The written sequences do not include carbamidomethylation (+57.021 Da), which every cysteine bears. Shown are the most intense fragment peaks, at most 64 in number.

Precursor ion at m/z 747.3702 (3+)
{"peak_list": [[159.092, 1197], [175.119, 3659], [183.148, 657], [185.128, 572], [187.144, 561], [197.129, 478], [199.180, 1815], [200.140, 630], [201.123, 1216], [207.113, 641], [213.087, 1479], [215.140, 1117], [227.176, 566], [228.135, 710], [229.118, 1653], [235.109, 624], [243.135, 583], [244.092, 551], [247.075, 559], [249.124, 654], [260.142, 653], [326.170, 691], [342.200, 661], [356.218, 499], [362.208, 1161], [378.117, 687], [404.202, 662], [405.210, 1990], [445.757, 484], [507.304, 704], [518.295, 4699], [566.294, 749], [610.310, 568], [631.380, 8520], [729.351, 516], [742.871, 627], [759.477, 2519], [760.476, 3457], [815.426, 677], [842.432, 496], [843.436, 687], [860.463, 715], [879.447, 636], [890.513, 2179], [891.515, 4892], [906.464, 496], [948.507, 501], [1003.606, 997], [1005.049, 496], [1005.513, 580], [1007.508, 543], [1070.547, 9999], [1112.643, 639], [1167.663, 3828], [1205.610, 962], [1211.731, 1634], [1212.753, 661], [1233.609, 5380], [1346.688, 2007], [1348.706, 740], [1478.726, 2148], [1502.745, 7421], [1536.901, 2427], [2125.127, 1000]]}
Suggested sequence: SFFWGIPPLDDANTLYVER
Match probability: 55%
Not ruled out: IADATAQQSNAVSEIRGHSER (confidence 5%)
The fragments do not clearly separate these candidates.
Precursor neutral mass: 2239.089 Da
Fragment matches for the first candidate: {"y1": 175.119, "y4": 566.294, "y13": 1502.745, "b2": 235.109, "y13-H2O++": 742.871, "a2": 207.113, "Imm-W": 159.092}

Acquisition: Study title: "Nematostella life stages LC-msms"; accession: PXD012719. In terms of species, the sample is from Nematostella vectensis. Proteolysis: trypsin. Analysis was carried out on Q Exactive. Where isotope peaks gave a fragment's charge, it was converted to its singly charged m/z.